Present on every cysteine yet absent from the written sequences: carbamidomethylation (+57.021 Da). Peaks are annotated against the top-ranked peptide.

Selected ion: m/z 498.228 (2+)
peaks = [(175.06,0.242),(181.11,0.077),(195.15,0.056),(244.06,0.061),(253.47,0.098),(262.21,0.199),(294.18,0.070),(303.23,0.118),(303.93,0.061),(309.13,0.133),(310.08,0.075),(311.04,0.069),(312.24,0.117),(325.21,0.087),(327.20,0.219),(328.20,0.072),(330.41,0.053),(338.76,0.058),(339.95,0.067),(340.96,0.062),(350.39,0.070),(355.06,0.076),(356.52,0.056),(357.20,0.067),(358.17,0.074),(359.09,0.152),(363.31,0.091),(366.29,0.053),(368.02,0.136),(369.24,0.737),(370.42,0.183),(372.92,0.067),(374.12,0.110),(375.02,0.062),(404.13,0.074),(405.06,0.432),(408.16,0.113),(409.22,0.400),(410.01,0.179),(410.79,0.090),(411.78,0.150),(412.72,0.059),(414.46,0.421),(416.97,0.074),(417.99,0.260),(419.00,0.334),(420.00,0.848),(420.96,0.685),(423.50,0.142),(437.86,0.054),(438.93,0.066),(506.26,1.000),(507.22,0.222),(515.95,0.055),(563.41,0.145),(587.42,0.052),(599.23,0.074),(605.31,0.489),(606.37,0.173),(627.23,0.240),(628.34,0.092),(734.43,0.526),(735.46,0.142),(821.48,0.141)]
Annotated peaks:
| m/z | ion |
|---|---|
| 175.06 | y1 |
| 312.24 | y2 |
| 369.24 | y3 |
| 506.26 | y4 |
| 605.31 | y5 |
| 303.23 | y5++ |
| 734.43 | y6 |
| 262.21 | b2 |
| 627.23 | b5 |
| 821.48 | b7 |
| 294.18 | y2-H2O |
| 244.06 | b2-H2O |
| 374.12 | b3-NH3 |
| 370.42 | y3 13C |
| 507.22 | y4 13C |
| 606.37 | y5 13C |
| 628.34 | b5 13C |
| 735.46 | y6 13C |
Best candidate: NM(+15.99)EVHGHR
Conf.: confident
Close rivals: nothing close
PTMs: oxidation on M2
Molecular formula: C39H62N16O13S
Calculated mass: 994.4403 Da
Cleavages seen: 6 of 7
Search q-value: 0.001
Taxon: Bdellovibrio bacteriovorus
Precursor neutral mass: 994.441 Da
Order taken from the database: N1-M2

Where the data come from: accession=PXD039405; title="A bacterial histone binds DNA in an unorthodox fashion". Cleavage enzyme: trypsin. The fragments were produced by CID. The fragment scans are low resolution (about ±0.5 m/z).